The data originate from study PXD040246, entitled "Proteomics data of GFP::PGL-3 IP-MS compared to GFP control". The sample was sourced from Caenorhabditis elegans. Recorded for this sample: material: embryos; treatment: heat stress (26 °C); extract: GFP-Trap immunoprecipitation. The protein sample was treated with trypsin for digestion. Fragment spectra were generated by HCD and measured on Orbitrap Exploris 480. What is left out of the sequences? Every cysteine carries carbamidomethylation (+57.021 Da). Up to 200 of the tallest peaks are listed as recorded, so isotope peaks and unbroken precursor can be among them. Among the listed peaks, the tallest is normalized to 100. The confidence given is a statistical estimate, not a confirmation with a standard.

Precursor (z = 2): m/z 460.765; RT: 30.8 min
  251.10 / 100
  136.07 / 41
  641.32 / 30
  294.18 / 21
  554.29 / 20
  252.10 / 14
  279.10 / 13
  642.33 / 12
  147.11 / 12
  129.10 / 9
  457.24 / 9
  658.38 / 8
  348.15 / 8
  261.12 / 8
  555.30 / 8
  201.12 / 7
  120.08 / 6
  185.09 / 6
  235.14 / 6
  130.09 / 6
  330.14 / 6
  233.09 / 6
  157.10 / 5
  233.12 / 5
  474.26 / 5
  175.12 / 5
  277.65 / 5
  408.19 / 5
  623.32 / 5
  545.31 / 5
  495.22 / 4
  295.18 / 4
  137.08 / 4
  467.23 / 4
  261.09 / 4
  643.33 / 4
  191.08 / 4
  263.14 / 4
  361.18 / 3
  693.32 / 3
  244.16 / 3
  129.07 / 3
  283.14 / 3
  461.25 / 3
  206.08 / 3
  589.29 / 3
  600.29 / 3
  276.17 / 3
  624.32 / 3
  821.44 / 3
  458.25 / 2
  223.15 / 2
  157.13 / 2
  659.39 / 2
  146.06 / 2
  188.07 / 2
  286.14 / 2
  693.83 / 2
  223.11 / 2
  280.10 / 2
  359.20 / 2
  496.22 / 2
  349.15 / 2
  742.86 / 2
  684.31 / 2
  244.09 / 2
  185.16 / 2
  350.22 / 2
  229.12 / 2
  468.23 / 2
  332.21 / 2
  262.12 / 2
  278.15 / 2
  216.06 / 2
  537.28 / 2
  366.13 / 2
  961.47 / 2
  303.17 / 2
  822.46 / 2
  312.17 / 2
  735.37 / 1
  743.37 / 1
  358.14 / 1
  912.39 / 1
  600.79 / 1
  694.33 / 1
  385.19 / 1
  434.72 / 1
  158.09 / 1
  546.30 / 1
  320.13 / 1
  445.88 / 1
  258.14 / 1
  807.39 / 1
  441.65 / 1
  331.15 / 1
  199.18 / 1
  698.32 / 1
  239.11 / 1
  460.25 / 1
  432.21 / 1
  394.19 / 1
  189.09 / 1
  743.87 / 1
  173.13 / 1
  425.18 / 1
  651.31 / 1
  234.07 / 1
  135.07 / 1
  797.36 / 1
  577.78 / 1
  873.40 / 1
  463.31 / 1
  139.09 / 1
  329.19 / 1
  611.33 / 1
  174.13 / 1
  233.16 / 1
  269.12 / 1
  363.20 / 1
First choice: VYLLEQR, very strong
Molecular formula: C42H69N11O12
Calculated monoisotopic mass: 919.5127 Da
Backbone bonds with an ion: 6 of 6
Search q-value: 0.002
Protein match: Mediator of RNA polymerase II transcription subunit 1.2 (mdt-1.2, O02042)
Protein's organism: Caenorhabditis elegans
Interpreted peaks: 175.12 y1, 303.17 y2, 432.21 y3, 545.31 y4, 658.38 y5, 821.44 y6, 263.14 b2, 158.09 y1-17, 235.14 a2, 136.07 imm Y, 137.08 imm Y isotope, 659.39 y5 isotope